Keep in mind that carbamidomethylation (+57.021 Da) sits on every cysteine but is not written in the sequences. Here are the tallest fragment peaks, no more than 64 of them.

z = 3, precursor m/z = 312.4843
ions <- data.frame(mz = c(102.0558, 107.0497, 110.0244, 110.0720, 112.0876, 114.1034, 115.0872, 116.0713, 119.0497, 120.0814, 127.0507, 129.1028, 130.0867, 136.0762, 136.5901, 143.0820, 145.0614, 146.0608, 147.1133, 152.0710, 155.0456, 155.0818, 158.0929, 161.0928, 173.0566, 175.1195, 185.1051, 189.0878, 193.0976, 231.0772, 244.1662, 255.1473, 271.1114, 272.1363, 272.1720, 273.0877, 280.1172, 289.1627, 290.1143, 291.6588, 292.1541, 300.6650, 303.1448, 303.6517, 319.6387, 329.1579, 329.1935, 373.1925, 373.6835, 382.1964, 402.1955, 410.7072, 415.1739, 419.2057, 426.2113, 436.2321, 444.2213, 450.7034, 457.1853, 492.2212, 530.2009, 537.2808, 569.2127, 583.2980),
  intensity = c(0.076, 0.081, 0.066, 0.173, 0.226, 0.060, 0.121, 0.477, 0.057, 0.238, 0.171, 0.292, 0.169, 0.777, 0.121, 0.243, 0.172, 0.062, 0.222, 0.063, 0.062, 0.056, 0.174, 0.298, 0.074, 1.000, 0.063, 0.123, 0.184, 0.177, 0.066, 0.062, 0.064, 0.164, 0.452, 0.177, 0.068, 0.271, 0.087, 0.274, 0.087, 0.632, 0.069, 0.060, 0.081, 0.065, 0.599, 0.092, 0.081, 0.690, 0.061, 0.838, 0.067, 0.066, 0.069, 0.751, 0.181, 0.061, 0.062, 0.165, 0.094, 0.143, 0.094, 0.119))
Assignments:
m/z 175.12: y1 +R
m/z 272.17: y2 +P
m/z 136.59: y2²⁺
m/z 329.19: y3 +G
m/z 444.22: y4 +D
m/z 300.67: y5²⁺ +R
m/z 382.20: y6²⁺ +Y
m/z 410.71: y7²⁺ +G
m/z 173.06: b2 +DG
m/z 492.22: b4 +YR
m/z 158.09: y1-NH3
m/z 255.15: y2-NH3
m/z 426.21: y4-H2O
m/z 583.30: y5-NH3
m/z 291.66: y5-H2O²⁺
m/z 292.15: y5-NH3²⁺
m/z 373.19: y6-H2O²⁺
m/z 373.68: y6-NH3²⁺
m/z 402.20: y7-NH3²⁺
m/z 155.05: b2-H2O
m/z 145.06: a2
m/z 155.08: GP internal
m/z 272.14: RD internal
m/z 329.16: RDG internal
m/z 112.09: imm(R-NH3)
m/z 136.08: imm(Y)
Top candidate: DGYRDGPR
How sure: 0.99
Runners-up: none
Modifications: none
Calculated monoisotopic mass: 934.4257 Da
Explained intensity: 56%
Cleavages seen: 7 of 7
From protein: Eukaryotic translation initiation factor 4B (EIF4B, P23588)
Observed mass: 934.431 Da
Order not shown by the fragments: none

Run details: Taxonomy: Homo sapiens. Proteolytic enzyme: trypsin. Fragmentation method: HCD.